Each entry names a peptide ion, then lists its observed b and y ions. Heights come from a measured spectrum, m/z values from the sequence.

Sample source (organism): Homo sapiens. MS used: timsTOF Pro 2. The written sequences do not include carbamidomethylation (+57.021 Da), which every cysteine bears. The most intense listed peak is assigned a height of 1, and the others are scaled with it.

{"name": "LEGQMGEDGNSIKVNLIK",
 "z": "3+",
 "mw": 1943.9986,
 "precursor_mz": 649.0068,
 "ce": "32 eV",
 "masses": [243.1339, 300.1554, 373.2809, 428.2140, 457.8053, 487.3239, 543.3375, 559.2545, 586.3923, 600.8510, 665.3723, 693.8830, 714.4872, 745.3185, 759.4033, 786.8698, 823.4326, 827.5713, 843.4118, 851.9432, 899.9538, 914.6033, 916.4645, 1028.6462, 1085.6677, 1118.4419, 1200.6947, 1386.7587],
 "heights": [0.22, 0.03, 0.18, 0.12, 0.26, 0.06, 0.20, 0.16, 0.14, 0.41, 0.16, 0.82, 0.31, 0.14, 0.37, 0.13, 0.14, 0.12, 0.16, 1.00, 0.11, 0.11, 0.28, 0.12, 0.15, 0.16, 0.10, 0.16],
 "ion": ["b2", "b3", "y3", "b4", "y8 2+", "y4", "y10 2+", "b5", "y5", "y11 2+", "y12 2+", "y13 2+", "y6", "b7", "y14 2+", "b15 2+", "y15 2+", "y7", "b16 2+", "y16 2+", "b17 2+", "y8", "y17 2+", "y9", "y10", "b11", "y11", "y13"]}

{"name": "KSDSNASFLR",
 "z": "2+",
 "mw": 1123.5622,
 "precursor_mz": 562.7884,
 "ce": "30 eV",
 "masses": [288.2030, 435.2714, 522.3035, 593.3406, 603.2733, 707.3835, 794.4155, 909.4424, 996.4745],
 "heights": [0.64, 0.27, 0.66, 0.30, 0.11, 0.10, 1.00, 0.49, 0.82],
 "ion": ["y2", "y3", "y4", "y5", "b6", "y6", "y7", "y8", "y9"]}

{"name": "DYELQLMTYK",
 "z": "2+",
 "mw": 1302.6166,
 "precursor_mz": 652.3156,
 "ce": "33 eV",
 "masses": [408.1401, 411.2238, 521.2242, 542.2643, 649.2828, 655.3484, 783.4069, 896.4910, 1025.5336],
 "heights": [1.00, 0.39, 0.84, 0.69, 0.58, 0.94, 0.89, 0.12, 0.89],
 "ion": ["b3", "y3", "b4", "y4", "b5", "y5", "y6", "y7", "y8"]}

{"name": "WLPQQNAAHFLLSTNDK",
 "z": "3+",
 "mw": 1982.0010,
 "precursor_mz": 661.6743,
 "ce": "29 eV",
 "masses": [300.1707, 376.1827, 469.2531, 537.7825, 564.2624, 677.3464, 710.3802, 729.8704, 790.4305, 793.8997, 842.4261, 898.9681, 909.4577, 1145.5950, 1193.5851, 1216.6321, 1330.6750],
 "heights": [0.25, 0.16, 0.23, 0.15, 0.19, 0.17, 0.13, 0.14, 0.20, 0.21, 1.00, 0.22, 0.06, 0.08, 0.11, 0.12, 0.06],
 "ion": ["b2", "y3", "y8 2+", "y9 2+", "y5", "y6", "b12 2+", "y13 2+", "y7", "y14 2+", "y15 2+", "y16 2+", "b8", "y10", "b10", "y11", "y12"]}

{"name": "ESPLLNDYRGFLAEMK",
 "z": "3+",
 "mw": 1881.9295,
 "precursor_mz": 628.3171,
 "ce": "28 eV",
 "masses": [615.3028, 672.3243, 728.8663, 785.4083, 833.9347],
 "heights": [0.67, 0.38, 1.00, 0.96, 0.56],
 "ion": ["y10 2+", "y11 2+", "y12 2+", "y13 2+", "y14 2+"]}

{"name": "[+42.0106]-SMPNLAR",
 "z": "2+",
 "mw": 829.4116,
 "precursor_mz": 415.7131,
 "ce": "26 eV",
 "masses": [359.2401, 472.1860, 473.2831, 570.3358, 585.2701, 656.3073, 701.3763],
 "heights": [0.60, 1.00, 0.34, 0.48, 0.40, 0.44, 0.34],
 "ion": ["y3", "b4", "y4", "y5", "b5", "b6", "y6"]}

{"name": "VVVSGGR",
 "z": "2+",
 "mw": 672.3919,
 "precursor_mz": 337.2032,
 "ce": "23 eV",
 "masses": [289.1619, 376.1939, 475.2623, 499.2875, 574.3307],
 "heights": [0.03, 0.22, 1.00, 0.03, 0.63],
 "ion": ["y3", "y4", "y5", "b6", "y6"]}

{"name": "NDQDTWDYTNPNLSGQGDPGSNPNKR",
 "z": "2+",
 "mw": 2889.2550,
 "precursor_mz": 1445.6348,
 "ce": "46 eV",
 "masses": [869.4588, 875.3166, 1226.5873, 1313.6193, 1637.7991],
 "heights": [0.78, 0.63, 0.63, 1.00, 0.15],
 "ion": ["y8", "b7", "y12", "y13", "y16"]}

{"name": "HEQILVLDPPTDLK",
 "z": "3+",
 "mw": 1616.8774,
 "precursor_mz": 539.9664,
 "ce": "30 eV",
 "masses": [260.1969, 267.1088, 311.1714, 335.6921, 375.2238, 395.1674, 476.2715, 508.2514, 573.3243, 621.3355, 622.3377, 670.3770, 720.4039, 736.3932, 785.4039, 833.4880, 898.4880, 948.5149, 997.5565],
 "heights": [0.12, 0.22, 0.23, 0.30, 0.19, 0.18, 0.14, 0.30, 0.43, 0.38, 0.28, 1.00, 0.31, 0.23, 0.13, 0.03, 0.11, 0.14, 0.13],
 "ion": ["y2", "b2", "b5 2+", "y6 2+", "y3", "b3", "y4", "b4", "y5", "b5", "b11 2+", "y6", "b6", "b13 2+", "y7", "b7", "y8", "b8", "y9"]}

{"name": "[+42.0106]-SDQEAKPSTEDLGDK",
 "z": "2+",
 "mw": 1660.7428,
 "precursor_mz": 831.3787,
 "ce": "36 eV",
 "masses": [373.1354, 432.2453, 502.1780, 547.2722, 573.2151, 701.3101, 777.3625, 961.4473, 1089.5422, 1160.5793, 1230.5121, 1289.6219, 1343.5962],
 "heights": [0.55, 1.00, 0.51, 0.45, 0.56, 0.42, 0.52, 0.71, 0.37, 0.21, 0.22, 0.12, 0.81],
 "ion": ["b3", "y4", "b4", "y5", "b5", "b6", "y7", "y9", "y10", "y11", "b11", "y12", "b12"]}

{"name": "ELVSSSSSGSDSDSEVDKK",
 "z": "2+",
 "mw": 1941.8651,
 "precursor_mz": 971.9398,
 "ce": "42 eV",
 "masses": [243.1339, 275.2078, 342.2024, 390.2347, 489.3031, 603.2985, 705.3777, 820.4047, 907.4367, 1022.4637, 1036.4429, 1166.5172, 1238.5020, 1253.5492, 1340.5812, 1427.6133, 1553.6449, 1601.6772, 1668.6719],
 "heights": [0.58, 0.70, 1.00, 0.70, 0.12, 0.42, 0.49, 0.27, 0.73, 0.47, 0.15, 0.65, 0.38, 0.44, 0.51, 0.66, 0.52, 0.15, 0.53],
 "ion": ["b2", "y2", "b3", "y3", "y4", "b6", "y6", "y7", "y8", "y9", "b11", "y11", "b13", "y12", "y13", "y14", "b16", "y16", "b17"]}

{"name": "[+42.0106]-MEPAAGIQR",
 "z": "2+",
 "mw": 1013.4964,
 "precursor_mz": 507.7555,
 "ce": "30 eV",
 "masses": [303.1009, 303.1775, 416.2616, 473.2831, 544.3202, 615.3573, 712.4100, 841.4526],
 "heights": [0.20, 0.25, 0.22, 0.51, 0.45, 1.00, 0.89, 0.03],
 "ion": ["b2", "y2", "y3", "y4", "y5", "y6", "y7", "y8"]}

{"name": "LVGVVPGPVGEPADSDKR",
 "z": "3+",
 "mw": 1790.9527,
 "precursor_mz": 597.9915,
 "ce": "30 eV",
 "masses": [213.1598, 270.1812, 303.2139, 369.2496, 468.3181, 487.7305, 505.2729, 537.2647, 585.7911, 614.3018, 620.2998, 622.3923, 662.8282, 691.3369, 712.3624, 761.8967, 788.3897, 790.4073, 809.4278, 839.9416, 917.4323, 974.4537, 1004.5775, 1170.5750, 1227.5964, 1324.6492],
 "heights": [0.09, 0.07, 0.20, 0.16, 0.13, 0.11, 0.07, 0.12, 0.12, 0.12, 0.10, 0.08, 1.00, 0.03, 0.30, 0.01, 0.24, 0.40, 0.13, 0.11, 0.07, 0.07, 0.06, 0.07, 0.04, 0.05],
 "ion": ["b2", "b3", "y2", "b4", "b5", "y9 2+", "y4", "y10 2+", "y11 2+", "y12 2+", "y5", "b7", "y13 2+", "y6", "y14 2+", "y15 2+", "y7", "y16 2+", "b17 2+", "y17 2+", "y8", "y9", "b11", "y11", "y12", "y13"]}